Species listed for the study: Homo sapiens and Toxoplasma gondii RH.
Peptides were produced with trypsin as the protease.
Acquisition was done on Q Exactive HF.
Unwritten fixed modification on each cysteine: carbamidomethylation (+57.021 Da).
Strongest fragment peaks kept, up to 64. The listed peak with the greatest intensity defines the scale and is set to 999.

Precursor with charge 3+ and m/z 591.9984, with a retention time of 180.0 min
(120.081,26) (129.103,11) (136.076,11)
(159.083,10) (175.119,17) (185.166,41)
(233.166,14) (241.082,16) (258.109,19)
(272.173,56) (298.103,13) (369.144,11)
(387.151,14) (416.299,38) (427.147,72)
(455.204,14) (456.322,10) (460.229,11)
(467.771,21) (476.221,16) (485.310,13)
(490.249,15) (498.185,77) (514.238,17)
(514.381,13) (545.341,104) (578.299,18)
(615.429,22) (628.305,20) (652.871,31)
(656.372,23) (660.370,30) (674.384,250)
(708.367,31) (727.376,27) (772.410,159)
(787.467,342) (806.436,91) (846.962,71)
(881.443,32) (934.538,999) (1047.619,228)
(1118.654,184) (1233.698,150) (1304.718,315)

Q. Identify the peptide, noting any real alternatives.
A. VLQEADAIFIEEIRK (high)

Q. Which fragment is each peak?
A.
934.538	y7
787.467	y6
1304.718	y11
674.384	y5
1047.619	y8
1118.654	y9
772.410	y13-H2O++
1233.698	y10
545.341	y4
185.166	a2
416.299	y3
652.871	y11++
120.081	imm(F)
656.372	y5-H2O
467.771	y7++
258.109	int QE
387.151	int EADA
129.103	y1-H2O

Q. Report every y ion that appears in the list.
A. y3, y4, y5, y6, y7, y8, y9, y10 and y11.

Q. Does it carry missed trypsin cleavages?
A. The peptide has 1, after R14.